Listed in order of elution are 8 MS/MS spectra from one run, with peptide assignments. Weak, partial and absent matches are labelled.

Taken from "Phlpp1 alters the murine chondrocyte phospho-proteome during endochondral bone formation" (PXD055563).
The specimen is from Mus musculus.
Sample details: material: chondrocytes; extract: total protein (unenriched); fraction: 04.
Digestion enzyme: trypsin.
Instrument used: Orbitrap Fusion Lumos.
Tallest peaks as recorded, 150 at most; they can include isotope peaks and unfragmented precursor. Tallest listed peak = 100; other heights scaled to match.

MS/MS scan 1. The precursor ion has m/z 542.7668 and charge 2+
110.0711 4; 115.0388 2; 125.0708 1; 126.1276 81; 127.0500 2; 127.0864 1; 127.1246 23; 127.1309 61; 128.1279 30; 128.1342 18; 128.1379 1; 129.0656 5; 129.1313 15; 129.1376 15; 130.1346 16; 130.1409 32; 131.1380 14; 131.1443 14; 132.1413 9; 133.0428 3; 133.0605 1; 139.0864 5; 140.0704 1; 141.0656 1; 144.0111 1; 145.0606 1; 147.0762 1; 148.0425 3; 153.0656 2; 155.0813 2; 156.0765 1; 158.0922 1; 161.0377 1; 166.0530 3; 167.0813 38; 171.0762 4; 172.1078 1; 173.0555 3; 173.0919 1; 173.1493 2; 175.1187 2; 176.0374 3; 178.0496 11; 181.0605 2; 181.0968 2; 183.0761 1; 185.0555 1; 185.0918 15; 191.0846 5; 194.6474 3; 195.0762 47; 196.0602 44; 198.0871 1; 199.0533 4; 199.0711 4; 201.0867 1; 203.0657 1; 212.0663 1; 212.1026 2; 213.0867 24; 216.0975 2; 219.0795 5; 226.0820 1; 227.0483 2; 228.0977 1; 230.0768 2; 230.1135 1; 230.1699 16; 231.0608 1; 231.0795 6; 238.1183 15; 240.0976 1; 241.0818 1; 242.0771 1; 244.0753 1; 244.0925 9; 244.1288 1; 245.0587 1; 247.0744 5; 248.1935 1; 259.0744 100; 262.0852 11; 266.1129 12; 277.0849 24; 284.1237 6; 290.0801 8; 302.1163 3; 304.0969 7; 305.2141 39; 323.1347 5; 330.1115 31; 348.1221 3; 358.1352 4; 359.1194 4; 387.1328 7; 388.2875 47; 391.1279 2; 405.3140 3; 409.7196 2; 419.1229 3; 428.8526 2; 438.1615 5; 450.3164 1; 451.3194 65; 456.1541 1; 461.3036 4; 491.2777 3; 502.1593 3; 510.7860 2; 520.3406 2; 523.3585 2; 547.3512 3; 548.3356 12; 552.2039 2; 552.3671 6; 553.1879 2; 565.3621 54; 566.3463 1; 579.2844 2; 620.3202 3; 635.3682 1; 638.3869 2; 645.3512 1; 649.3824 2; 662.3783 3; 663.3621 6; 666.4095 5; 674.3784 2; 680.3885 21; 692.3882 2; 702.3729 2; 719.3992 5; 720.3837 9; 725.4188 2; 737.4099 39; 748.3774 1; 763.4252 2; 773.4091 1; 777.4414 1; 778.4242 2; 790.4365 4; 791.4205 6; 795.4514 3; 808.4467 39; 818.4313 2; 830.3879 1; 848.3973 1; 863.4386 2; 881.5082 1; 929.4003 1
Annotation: 451.32 y1, 565.36 y3, 737.41 y5, 808.45 y6, 277.08 b2, 348.12 b3, 547.35 y3-H2O, 548.34 y3-NH3, 719.40 y5-H2O, 720.38 y5-NH3, 790.44 y6-H2O, 791.42 y6-NH3, 213.09 b2-CH4SO, 259.07 b2-H2O, 284.12 b3-CH4SO, 330.11 b3-H2O, 502.16 b5-H2O, 145.06 DG-CO internal, 173.06 DG internal, 230.08 DGG internal, 244.09 ADG internal, 305.21 tag ion, 126.13 reporter ion, 127.12 reporter ion, 127.13 reporter ion, 128.13 reporter ion, 128.13 reporter ion, 128.14 reporter ion, 129.13 reporter ion, 129.14 reporter ion, 130.13 reporter ion, 130.14 reporter ion, 131.14 reporter ion, 131.14 reporter ion, 132.14 reporter ion
Interpretation: [Acetyl]-M[Oxidation]SADGGGK[TMTpro]
Confidence: 75%
Other contenders: something else - 25%

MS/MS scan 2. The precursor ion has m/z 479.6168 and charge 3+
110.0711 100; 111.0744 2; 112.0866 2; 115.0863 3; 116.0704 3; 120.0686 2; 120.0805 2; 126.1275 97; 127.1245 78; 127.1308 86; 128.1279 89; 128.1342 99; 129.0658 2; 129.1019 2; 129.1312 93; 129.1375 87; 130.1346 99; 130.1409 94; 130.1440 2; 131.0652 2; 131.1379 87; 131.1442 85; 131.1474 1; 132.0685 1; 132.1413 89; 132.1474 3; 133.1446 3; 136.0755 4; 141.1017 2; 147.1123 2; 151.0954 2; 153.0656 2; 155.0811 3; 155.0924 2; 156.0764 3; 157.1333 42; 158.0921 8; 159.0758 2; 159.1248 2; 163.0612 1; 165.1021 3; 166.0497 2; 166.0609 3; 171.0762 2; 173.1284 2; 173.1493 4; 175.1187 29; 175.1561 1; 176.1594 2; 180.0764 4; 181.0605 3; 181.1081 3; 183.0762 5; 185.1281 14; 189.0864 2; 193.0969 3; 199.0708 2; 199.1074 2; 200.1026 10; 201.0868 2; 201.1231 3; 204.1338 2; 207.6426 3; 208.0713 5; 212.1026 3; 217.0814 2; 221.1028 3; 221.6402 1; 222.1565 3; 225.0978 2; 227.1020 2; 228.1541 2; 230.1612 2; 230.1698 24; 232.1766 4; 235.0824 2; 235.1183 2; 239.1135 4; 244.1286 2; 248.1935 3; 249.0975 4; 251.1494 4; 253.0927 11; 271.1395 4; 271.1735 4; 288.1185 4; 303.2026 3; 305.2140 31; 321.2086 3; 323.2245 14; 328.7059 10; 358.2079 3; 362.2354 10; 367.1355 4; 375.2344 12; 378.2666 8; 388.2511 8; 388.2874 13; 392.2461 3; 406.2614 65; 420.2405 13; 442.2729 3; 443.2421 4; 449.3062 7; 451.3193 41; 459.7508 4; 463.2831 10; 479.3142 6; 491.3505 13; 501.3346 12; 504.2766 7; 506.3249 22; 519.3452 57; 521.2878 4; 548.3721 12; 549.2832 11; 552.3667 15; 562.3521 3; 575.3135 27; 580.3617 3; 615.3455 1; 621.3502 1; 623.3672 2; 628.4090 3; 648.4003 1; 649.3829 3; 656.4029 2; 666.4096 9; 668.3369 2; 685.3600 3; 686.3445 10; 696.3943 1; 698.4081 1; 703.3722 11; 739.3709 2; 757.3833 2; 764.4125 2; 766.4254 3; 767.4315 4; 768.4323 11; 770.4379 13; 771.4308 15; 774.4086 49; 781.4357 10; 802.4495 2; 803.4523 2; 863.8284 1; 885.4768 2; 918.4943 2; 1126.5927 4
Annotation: 451.32 y1, 552.37 y2, 666.41 y3, 781.44 y4, 918.49 y5, 459.75 y5++, 406.26 b1, 519.35 b2, 656.40 b3, 328.71 b3++, 771.43 b4, 885.48 b5, 443.24 b5++, 648.40 y3-H2O, 649.38 y3-NH3, 764.41 y4-NH3, 501.33 b2-H2O, 378.27 a1, 491.35 a2, 628.41 a3, 367.14 HDN internal, 110.07 imm(H), 305.21 tag ion, 126.13 reporter ion, 127.12 reporter ion, 127.13 reporter ion, 128.13 reporter ion, 128.13 reporter ion, 129.13 reporter ion, 129.14 reporter ion, 130.13 reporter ion, 130.14 reporter ion, 130.14 reporter ion, 131.14 reporter ion, 131.14 reporter ion, 131.15 reporter ion, 132.14 reporter ion, 132.15 reporter ion, 133.14 reporter ion, 111.07 imm(H) M+1
Interpretation: [TMTpro]-TIHDNTK[TMTpro]
Confidence: 99%

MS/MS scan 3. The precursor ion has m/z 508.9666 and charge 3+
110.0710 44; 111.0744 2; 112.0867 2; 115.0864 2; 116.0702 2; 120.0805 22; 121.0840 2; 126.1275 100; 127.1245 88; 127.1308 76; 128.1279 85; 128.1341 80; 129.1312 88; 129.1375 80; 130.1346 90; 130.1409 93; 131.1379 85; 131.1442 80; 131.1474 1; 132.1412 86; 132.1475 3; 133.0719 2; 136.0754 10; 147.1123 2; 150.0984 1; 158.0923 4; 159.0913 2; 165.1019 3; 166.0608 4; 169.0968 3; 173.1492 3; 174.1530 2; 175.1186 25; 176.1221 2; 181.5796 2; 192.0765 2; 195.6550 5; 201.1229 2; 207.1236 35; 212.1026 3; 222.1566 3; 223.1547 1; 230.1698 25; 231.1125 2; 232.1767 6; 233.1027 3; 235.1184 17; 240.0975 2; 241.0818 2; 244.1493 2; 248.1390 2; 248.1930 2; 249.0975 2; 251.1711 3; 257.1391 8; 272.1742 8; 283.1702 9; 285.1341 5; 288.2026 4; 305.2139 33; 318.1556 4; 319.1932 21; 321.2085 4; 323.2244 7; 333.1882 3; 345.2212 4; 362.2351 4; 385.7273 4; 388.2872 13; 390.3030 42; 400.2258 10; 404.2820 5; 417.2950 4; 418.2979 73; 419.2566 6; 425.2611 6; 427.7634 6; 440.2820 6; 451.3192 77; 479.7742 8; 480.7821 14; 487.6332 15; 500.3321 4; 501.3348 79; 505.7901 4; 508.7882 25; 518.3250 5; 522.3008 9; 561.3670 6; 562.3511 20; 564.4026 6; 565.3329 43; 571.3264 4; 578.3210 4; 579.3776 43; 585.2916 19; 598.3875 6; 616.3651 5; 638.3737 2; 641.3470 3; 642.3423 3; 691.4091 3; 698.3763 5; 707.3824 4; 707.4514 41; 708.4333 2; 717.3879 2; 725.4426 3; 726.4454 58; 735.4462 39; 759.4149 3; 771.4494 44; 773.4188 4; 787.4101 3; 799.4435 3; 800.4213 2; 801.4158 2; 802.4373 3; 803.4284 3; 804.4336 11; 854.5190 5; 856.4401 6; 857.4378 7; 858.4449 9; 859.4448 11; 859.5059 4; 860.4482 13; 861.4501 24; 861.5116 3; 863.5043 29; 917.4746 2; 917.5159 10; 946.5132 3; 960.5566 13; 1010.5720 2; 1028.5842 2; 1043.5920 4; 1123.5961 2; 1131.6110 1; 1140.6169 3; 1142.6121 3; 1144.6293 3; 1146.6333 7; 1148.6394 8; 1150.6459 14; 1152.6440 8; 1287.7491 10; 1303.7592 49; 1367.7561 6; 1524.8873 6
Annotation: 451.32 y1, 579.38 y2, 726.45 y3, 863.50 y4, 960.56 y5, 480.78 y5++, 418.30 b1, 565.33 b2, 799.44 b4, 400.23 b4++, 946.51 b5, 561.37 y2-H2O, 562.35 y2-NH3, 708.43 y3-H2O, 1043.59 y6-CH4SO, 501.33 b2-CH4SO, 598.39 b3-CH4SO, 735.45 b4-CH4SO, 1010.57 b6-CH4SO, 390.30 a1, 771.45 a4, 487.63 parent-CH4SO+++, 1524.89 parent, 110.07 imm(H), 120.08 imm(F), 305.21 tag ion, 126.13 reporter ion, 127.12 reporter ion, 127.13 reporter ion, 128.13 reporter ion, 128.13 reporter ion, 129.13 reporter ion, 129.14 reporter ion, 130.13 reporter ion, 130.14 reporter ion, 131.14 reporter ion, 131.14 reporter ion, 131.15 reporter ion, 132.14 reporter ion, 132.15 reporter ion, 111.07 imm(H) M+1, 121.08 imm(F) M+1
Interpretation: [TMTpro]-IM[Oxidation]PHFQK[TMTpro]
Confidence: 99%

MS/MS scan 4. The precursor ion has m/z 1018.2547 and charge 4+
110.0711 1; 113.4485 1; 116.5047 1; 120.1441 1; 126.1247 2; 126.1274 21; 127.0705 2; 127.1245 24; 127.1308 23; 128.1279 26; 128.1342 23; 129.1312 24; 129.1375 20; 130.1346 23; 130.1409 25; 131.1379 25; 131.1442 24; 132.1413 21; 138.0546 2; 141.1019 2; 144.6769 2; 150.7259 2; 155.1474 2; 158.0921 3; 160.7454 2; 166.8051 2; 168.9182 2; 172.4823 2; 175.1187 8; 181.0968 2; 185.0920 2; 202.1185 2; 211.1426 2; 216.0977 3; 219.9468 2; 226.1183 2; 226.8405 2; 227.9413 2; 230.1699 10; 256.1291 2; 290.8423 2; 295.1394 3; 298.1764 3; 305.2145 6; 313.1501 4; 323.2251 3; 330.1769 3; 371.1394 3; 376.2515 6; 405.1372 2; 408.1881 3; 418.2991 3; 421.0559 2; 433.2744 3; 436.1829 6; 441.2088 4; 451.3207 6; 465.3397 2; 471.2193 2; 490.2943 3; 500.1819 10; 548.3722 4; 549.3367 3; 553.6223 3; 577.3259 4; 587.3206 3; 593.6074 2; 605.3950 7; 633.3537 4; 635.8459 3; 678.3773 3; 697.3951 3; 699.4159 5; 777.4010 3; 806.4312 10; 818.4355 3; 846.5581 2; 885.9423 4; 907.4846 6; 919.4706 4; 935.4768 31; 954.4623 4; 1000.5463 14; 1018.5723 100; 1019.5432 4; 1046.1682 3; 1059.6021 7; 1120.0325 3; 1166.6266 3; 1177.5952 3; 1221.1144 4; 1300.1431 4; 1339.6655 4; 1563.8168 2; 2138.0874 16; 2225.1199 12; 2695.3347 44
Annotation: 175.12 y1, 699.42 y7, 635.85 y13++, 777.40 y16++, 2138.09 y22, 2225.12 y23, 2695.33 y29, 376.25 b1, 490.29 b2, 577.33 b3, 678.38 b4, 806.43 b5, 935.48 b6, 158.09 y1-NH3, 1166.63 y12-NH3, 1339.67 y29-NH3++, 549.34 a3, 907.48 a6, 185.09 PS internal, 211.14 PL internal, 216.10 SQ internal, 226.12 QP internal, 256.13 PAS internal, 295.14 PSQ-H2O internal, 298.18 SPL internal, 313.15 PSQ internal, 441.21 PSQQ internal, 471.22 PASSGA internal, 305.21 tag ion, 126.12 reporter ion, 126.13 reporter ion, 127.12 reporter ion, 127.13 reporter ion, 128.13 reporter ion, 128.13 reporter ion, 129.13 reporter ion, 129.14 reporter ion, 130.13 reporter ion, 130.14 reporter ion, 131.14 reporter ion, 131.14 reporter ion, 132.14 reporter ion
Interpretation: [TMTpro]-ANSTQEPSQQPASSGASPLSASEGPESPGSSRPSVAGLR
Confidence: 90%

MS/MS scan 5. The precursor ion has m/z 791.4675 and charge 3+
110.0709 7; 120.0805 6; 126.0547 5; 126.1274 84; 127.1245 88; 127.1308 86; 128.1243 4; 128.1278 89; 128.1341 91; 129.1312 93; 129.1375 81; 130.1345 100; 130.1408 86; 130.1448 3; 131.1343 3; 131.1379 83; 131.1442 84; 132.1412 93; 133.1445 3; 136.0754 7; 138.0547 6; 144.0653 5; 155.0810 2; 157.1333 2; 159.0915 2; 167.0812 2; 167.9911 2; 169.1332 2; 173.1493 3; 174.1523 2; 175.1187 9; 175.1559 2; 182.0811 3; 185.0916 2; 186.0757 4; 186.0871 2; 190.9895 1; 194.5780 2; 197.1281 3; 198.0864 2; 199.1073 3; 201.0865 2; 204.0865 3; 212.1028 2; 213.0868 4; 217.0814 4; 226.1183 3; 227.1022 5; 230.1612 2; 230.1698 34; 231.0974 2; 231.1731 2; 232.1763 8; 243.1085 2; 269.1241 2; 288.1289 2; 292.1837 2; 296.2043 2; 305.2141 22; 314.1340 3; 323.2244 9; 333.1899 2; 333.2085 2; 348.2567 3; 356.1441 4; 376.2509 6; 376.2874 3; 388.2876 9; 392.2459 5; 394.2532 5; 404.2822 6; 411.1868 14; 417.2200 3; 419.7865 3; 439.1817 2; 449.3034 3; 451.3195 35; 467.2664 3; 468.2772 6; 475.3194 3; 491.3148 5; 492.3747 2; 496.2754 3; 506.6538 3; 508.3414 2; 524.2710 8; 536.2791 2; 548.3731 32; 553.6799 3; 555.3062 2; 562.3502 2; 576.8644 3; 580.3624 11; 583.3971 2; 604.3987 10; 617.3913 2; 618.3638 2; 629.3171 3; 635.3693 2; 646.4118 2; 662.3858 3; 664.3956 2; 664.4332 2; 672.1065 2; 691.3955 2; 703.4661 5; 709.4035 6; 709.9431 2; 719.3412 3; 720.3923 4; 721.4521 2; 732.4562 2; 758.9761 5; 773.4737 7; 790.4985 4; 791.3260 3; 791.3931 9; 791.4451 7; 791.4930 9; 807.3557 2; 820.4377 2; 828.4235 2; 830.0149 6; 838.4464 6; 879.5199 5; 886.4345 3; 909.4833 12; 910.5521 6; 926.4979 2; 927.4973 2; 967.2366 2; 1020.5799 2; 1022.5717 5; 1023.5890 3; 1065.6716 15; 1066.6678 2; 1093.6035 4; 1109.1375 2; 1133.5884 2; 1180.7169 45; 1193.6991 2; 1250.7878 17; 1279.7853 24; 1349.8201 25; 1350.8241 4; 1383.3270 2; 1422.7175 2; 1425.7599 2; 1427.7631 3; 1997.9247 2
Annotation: 451.32 y1, 580.36 y2, 709.40 y3, 838.45 y4, 909.48 y5, 1022.57 y6, 1093.60 y7, 419.79 b2++, 1180.72 b5, 1279.79 b6, 732.46 b8++, 562.35 y2-H2O, 691.40 y3-H2O, 820.44 y4-H2O, 758.98 b9-H2O++, 305.21 tag ion, 126.13 reporter ion, 127.12 reporter ion, 127.13 reporter ion, 128.12 reporter ion, 128.13 reporter ion, 128.13 reporter ion, 129.13 reporter ion, 129.14 reporter ion, 130.13 reporter ion, 130.14 reporter ion, 130.14 reporter ion, 131.13 reporter ion, 131.14 reporter ion, 131.14 reporter ion, 132.14 reporter ion, 133.14 reporter ion
Interpretation: [TMTpro]-K[TMTpro]TLDNVAIAEEEK[TMTpro]
Confidence: 99%

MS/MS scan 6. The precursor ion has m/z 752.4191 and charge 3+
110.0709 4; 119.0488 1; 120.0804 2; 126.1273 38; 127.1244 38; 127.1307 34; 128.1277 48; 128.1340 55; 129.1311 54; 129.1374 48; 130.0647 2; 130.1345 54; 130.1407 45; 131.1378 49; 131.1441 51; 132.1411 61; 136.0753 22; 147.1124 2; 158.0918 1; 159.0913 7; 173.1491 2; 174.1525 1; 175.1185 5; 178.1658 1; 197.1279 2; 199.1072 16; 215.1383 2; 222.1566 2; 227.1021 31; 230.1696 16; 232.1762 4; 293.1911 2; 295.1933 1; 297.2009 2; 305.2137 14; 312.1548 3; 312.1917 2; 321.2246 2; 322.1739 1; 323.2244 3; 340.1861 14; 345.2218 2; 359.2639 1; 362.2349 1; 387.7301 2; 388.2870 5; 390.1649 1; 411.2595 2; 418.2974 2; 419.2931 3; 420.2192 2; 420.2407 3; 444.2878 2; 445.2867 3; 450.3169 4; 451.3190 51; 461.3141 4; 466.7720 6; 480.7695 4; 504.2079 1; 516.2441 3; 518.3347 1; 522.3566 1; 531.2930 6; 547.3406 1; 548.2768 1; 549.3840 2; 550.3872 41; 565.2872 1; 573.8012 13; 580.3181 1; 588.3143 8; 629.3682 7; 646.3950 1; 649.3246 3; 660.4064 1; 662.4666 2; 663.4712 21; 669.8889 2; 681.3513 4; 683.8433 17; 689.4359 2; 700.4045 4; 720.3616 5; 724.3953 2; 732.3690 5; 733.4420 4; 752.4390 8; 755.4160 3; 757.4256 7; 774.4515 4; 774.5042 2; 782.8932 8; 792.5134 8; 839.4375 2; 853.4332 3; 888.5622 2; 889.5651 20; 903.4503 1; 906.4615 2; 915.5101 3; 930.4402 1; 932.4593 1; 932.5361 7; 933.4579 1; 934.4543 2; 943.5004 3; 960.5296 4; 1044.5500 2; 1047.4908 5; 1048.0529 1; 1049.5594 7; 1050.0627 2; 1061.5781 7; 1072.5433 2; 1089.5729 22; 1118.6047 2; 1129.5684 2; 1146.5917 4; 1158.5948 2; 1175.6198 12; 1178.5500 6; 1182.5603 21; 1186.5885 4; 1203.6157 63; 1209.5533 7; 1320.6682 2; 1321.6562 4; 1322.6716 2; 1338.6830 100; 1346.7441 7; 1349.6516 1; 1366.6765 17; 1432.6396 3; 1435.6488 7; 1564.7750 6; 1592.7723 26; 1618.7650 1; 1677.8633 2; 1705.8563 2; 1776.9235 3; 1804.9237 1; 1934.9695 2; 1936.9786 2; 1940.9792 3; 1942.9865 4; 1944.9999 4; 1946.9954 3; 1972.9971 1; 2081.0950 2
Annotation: 451.32 y1, 550.39 y2, 663.47 y3, 792.51 y4, 889.57 y5, 445.29 y5++, 461.31 b1, 518.33 b2, 646.40 b3, 774.45 b5, 387.73 b5++, 960.53 b6, 480.77 b6++, 1089.57 b7, 1146.59 b8, 573.80 b8++, 1203.62 b9, 1366.68 b10, 683.84 b10++, 732.37 b11++, 1592.77 b12, 1705.86 b13, 853.43 b13++, 1804.92 b14, 774.50 y4-H2O, 1776.92 y14-H2O, 629.37 b3-NH3, 700.40 b4-NH3, 757.43 b5-NH3, 943.50 b6-NH3, 1072.54 b7-NH3, 1129.57 b8-NH3, 565.29 b8-NH3++, 1186.59 b9-NH3, 1349.65 b10-NH3, 932.54 a6, 1061.58 a7, 1118.60 a8, 1175.62 a9, 1338.68 a10, 1564.78 a12, 1677.86 a13, 199.11 PE-CO internal, 227.10 PE internal, 322.17 PEI-H2O internal, 340.19 PEI internal, 390.16 YPE internal, 136.08 imm(Y), 159.09 imm(W), 305.21 tag ion, 126.13 reporter ion, 127.12 reporter ion, 127.13 reporter ion, 128.13 reporter ion, 128.13 reporter ion, 129.13 reporter ion, 129.14 reporter ion, 130.13 reporter ion, 130.14 reporter ion, 131.14 reporter ion, 131.14 reporter ion, 132.14 reporter ion
Interpretation: [TMTpro]-RGQAGWEGGYPEIVK[TMTpro]
Confidence: 99%

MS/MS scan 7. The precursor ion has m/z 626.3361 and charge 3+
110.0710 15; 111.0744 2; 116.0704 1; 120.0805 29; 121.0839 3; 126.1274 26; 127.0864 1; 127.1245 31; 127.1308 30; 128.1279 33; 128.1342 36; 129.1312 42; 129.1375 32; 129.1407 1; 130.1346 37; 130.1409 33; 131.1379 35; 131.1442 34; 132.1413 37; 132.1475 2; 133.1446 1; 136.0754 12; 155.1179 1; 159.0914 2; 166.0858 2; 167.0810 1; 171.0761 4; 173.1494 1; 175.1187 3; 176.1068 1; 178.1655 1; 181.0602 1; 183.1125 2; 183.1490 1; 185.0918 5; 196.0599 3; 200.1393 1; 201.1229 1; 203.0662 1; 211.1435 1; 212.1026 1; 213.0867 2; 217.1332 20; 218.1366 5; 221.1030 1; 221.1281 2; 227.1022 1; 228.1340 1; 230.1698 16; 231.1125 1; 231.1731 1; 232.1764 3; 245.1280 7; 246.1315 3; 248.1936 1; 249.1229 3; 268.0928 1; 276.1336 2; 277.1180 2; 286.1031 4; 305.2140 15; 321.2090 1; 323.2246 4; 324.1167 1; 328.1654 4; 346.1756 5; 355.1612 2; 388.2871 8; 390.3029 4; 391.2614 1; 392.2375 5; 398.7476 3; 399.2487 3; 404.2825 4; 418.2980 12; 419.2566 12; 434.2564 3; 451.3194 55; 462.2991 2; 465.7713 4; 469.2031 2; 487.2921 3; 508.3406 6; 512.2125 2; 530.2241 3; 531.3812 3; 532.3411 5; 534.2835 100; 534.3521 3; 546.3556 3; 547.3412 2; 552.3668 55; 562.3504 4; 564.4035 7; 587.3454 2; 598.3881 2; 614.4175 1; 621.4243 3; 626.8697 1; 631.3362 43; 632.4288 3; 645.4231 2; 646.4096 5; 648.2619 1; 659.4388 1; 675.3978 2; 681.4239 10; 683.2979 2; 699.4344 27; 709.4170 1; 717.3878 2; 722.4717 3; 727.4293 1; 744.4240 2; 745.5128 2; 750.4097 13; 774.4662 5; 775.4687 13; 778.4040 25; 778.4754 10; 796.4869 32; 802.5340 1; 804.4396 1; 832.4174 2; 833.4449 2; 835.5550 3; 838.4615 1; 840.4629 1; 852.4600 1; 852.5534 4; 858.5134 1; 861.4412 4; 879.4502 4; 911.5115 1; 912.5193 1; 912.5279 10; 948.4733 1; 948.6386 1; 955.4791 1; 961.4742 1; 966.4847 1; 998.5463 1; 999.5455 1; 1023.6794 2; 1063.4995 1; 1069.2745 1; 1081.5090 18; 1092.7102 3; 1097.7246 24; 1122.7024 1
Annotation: 451.32 y1, 552.37 y2, 699.43 y3, 796.49 y4, 398.75 y4++, 911.51 y5, 998.55 y6, 419.26 b1, 534.28 b2, 631.34 b3, 778.40 b4, 879.45 b5, 966.48 b6, 1081.51 b7, 534.35 y2-H2O, 681.42 y3-H2O, 778.48 y4-H2O, 861.44 b5-H2O, 948.47 b6-H2O, 1063.50 b7-H2O, 391.26 a1, 750.41 a4, 185.09 DP-CO internal, 203.07 SD internal, 213.09 DP internal, 217.13 PF-CO internal, 221.13 FT-CO internal, 231.11 FT-H2O internal, 245.13 PF internal, 249.12 FT internal, 328.17 PFT-H2O internal, 346.18 PFT internal, 120.08 imm(F), 305.21 tag ion, 126.13 reporter ion, 127.12 reporter ion, 127.13 reporter ion, 128.13 reporter ion, 128.13 reporter ion, 129.13 reporter ion, 129.14 reporter ion, 129.14 reporter ion, 130.13 reporter ion, 130.14 reporter ion, 131.14 reporter ion, 131.14 reporter ion, 132.14 reporter ion, 132.15 reporter ion, 133.14 reporter ion, 121.08 imm(F) M+1, 218.14 PF-CO internal M+1, 246.13 PF internal M+1, 399.25 y4++ M+1
Interpretation: [TMTpro]-NDPFTSDPFTK[TMTpro]
Confidence: 99%
Apparently also in the isolation window: [TMTpro]-ELQELQDSLNVER, charge 3, m/z 626.34; its peaks: 175.12 y1, 547.34 b2, 675.40 b3, 717.39 y6, 804.44 b4, 832.42 y7

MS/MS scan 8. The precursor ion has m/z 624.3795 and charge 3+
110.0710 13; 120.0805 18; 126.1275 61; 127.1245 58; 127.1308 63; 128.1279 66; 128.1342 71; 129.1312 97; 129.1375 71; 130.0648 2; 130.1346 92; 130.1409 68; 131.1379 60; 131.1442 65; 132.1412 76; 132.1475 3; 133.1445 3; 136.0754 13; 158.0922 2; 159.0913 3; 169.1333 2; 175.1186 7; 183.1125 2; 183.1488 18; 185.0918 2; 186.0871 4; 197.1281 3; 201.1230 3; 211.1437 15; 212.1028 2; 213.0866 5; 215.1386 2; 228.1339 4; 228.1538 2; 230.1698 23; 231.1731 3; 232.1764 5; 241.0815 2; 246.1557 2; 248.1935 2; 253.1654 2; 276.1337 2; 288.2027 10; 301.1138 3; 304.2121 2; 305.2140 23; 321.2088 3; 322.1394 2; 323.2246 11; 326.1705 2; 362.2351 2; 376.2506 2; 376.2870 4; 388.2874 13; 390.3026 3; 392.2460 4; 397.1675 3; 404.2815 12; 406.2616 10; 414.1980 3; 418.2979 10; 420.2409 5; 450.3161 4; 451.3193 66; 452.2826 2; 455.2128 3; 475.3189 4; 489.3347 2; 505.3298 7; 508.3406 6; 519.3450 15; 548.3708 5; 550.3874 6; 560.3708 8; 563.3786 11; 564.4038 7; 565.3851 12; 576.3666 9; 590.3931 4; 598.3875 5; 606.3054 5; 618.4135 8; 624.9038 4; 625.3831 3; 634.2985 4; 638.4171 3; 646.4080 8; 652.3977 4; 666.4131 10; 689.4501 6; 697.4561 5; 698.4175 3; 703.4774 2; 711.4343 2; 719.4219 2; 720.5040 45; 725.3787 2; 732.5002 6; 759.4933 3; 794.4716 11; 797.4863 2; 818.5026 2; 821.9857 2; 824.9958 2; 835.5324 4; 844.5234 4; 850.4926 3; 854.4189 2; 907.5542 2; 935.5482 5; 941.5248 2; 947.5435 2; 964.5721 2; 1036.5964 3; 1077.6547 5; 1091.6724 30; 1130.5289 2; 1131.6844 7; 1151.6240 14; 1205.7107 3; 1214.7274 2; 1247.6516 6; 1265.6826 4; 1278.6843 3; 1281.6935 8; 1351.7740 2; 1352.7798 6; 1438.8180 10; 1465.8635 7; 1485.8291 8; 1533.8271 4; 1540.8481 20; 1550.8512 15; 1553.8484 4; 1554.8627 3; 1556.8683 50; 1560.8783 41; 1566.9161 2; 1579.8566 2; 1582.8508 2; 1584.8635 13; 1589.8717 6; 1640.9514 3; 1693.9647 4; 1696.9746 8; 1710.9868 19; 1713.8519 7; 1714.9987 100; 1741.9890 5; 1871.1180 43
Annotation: 451.32 y1, 304.21 y2++, 720.50 y3, 835.53 y4, 964.57 y5, 1077.65 y6, 1205.71 y7, 1352.78 y8, 1465.86 y9, 406.26 b1, 519.35 b2, 666.41 b3, 794.47 b4, 907.55 b5, 1036.60 b6, 1151.62 b7, 590.39 y2-NH3, 703.48 y3-NH3, 818.50 y4-NH3, 947.54 y5-NH3, 638.42 a3, 1871.12 parent, 120.08 imm(F), 305.21 tag ion, 126.13 reporter ion, 127.12 reporter ion, 127.13 reporter ion, 128.13 reporter ion, 128.13 reporter ion, 129.13 reporter ion, 129.14 reporter ion, 130.13 reporter ion, 130.14 reporter ion, 131.14 reporter ion, 131.14 reporter ion, 132.14 reporter ion, 132.15 reporter ion, 133.14 reporter ion
Interpretation: [TMTpro]-TLFQLEDLRK[TMTpro]
Confidence: 99%